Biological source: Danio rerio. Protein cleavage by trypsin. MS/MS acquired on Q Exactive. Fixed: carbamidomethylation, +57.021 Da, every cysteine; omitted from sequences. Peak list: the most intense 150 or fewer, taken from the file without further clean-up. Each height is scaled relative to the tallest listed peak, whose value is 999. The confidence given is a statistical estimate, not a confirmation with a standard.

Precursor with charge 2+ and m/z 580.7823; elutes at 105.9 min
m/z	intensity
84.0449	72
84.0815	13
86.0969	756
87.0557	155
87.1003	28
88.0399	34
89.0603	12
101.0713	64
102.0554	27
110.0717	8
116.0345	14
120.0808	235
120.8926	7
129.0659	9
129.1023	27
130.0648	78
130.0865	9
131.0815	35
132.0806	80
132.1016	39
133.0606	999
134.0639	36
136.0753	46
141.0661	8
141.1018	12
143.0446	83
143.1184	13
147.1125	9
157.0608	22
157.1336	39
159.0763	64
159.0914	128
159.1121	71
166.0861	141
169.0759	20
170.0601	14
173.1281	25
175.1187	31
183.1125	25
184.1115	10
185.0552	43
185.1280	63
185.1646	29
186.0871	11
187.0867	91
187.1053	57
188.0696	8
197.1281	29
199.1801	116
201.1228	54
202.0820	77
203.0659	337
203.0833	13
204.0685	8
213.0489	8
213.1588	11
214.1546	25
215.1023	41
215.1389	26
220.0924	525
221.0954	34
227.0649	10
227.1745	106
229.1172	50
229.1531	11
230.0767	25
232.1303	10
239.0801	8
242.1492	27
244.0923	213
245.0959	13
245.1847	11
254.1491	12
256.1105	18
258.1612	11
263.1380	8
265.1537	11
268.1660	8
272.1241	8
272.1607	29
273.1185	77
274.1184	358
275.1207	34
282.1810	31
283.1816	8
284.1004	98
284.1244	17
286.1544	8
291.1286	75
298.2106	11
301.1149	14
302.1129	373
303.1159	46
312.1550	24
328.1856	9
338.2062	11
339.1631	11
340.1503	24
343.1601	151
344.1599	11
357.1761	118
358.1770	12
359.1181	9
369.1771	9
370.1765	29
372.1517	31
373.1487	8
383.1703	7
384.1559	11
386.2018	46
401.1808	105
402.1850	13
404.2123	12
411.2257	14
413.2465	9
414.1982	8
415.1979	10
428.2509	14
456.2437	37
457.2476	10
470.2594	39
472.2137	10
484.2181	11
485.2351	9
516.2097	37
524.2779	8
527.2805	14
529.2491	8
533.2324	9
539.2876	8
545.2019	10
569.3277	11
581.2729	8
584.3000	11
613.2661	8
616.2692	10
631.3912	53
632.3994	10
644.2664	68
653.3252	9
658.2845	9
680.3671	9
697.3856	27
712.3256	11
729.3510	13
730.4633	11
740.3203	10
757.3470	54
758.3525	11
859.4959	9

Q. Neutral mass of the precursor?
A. In daltons, 1159.550, from (m/z − 1.00728) × 2.

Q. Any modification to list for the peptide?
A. No.

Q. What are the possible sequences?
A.
1) DWVDQILASN (0.98)

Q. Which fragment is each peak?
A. 84.0449: imm Q-NH3; 86.0969: imm L/I; 87.0557: imm N; 87.1003: imm L/I isotope; 88.0399: a1; 101.0713: imm Q; 116.0345: y1-NH3; 131.0815: int AS-CO; 133.0606: y1; 134.0639: y1 isotope; 141.0661: int AS-H2O; 157.1336: int LA-CO; 159.0763: int AS; 159.0914: imm W; 185.1280: int LA; 187.1053: int VD-CO; 199.1801: int IL-CO; 202.0820: y2-H2O; 203.0659: y2-NH3; 203.0833: y2-H2O isotope; 204.0685: y2-NH3 isotope; 214.1546: int QI-CO; 215.1023: int VD; 220.0924: y2; 221.0954: y2 isotope; 227.1745: int IL; 242.1492: int QI; 244.0923: int DQ; 245.0959: int DQ isotope; 254.1491: int LAS-H2O; 258.1612: int WV-CO; 272.1607: int LAS; 273.1185: y3-H2O; 274.1184: a2; 275.1207: a2 isotope; 284.1004: b2-H2O; 286.1544: int WV; 291.1286: y3; 298.2106: int ILA; 302.1129: b2; 303.1159: b2 isotope; 343.1601: int VDQ; 344.1599: int VDQ isotope; 357.1761: int DQI; 358.1770: int DQI isotope; 383.1703: b3-H2O; 386.2018: y4-H2O; 401.1808: b3; 402.1850: b3 isotope; 404.2123: y4; 456.2437: int VDQI; 457.2476: int VDQI isotope; 470.2594: int DQIL; 516.2097: b4; 616.2692: a5; 644.2664: b5; 729.3510: a6; 740.3203: b6-NH3; 757.3470: b6; 758.3525: b6 isotope

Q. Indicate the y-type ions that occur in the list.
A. y1, y2, y3 and y4.

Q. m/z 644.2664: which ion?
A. Identity of m/z 644.2664: b5 - the first 5 residues (DWVDQ), charge 1+.

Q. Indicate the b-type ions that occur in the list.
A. b2, b3, b4, b5 and b6.